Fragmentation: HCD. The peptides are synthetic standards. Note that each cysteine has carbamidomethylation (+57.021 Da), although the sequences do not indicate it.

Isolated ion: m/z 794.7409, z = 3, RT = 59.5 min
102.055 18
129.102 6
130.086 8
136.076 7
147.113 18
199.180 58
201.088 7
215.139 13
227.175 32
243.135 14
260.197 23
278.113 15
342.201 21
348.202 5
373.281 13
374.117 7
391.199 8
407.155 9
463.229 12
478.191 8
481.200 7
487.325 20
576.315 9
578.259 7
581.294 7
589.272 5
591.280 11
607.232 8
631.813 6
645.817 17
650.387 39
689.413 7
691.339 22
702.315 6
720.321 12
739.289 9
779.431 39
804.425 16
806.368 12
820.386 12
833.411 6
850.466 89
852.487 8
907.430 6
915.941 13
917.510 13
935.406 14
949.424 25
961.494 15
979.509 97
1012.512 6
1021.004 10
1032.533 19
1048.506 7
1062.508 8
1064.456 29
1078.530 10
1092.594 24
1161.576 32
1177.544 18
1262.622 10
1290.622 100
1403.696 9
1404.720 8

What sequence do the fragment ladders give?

Converting the precursor at m/z 794.7409 (3+) to neutral mass gives 2381.201 Da.

The y ions, taken from the C-terminus, build up from water plus a proton (19.018):
y1 147.113: +128.095 = K
y2 260.197: +113.084 = L/I
y3 373.281: +113.084 = L/I
y4 487.325: +114.044 = N
y5 650.387: +163.062 = Y
y6 779.431: +129.044 = E
y7 850.466: +71.035 = A
y8 979.509: +129.043 = E
y9 1092.594: +113.085 = L/I
Difference between MH+ and the last y ion: 1289.61 = an unresolved gap

From a start of one proton (1.007), the b ions read from the N-terminal end:
b2 227.175: +226.168 = a mass that would fit L/I + L/I
b3 342.201: +115.026 = D
b(n) 804.425: +462.224 = an unresolved gap
b(n) 917.510: +113.085 = L/I
b(n) 1032.533: +115.023 = D
b(n) 1161.576: +129.043 = E
b(n) 1290.622: +129.046 = E
b(n) 1403.696: +113.074 = L/I

These steps get as far as (226.168 Da)D(462.224 Da)LDEELEAEYNLLK, leaving the gaps open. Mass does not tell L from I, so L stands for either.

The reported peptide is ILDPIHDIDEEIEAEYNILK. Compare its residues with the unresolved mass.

The gap of 226.168 is IL, calculated 226.168.
The gap of 462.224 is PIHD, calculated 462.223.
The whole peptide comes to 2381.200 Da, against 2381.201 measured.

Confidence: high, 99%
Assigned peaks:
102.055	immonium E
129.102	y1-H2O
130.086	y1-NH3
136.076	immonium Y
147.113	y1
199.180	a2
201.088	EA internal
215.139	EI-CO internal
227.175	b2
243.135	EI internal
260.197	y2
278.113	YN internal
342.201	b3
348.202	PIH internal
373.281	y3
374.117	DEE internal
391.199	YNI internal
407.155	EYN internal
463.229	DPIH internal
478.191	AEYN internal
487.325	y4
576.315	PIHDI internal
581.294	b10++
645.817	b11++
650.387	y5
691.339	PIHDID internal
779.431	y6
804.425	b7
850.466	y7
907.430	y15-NH3++
915.941	y15++
917.510	b8
961.494	y8-H2O
979.509	y8
1021.004	y17++
1032.533	b9
1078.530	y18++
1092.594	y9
1161.576	b10
1262.622	a11
1290.622	b11
1403.696	b12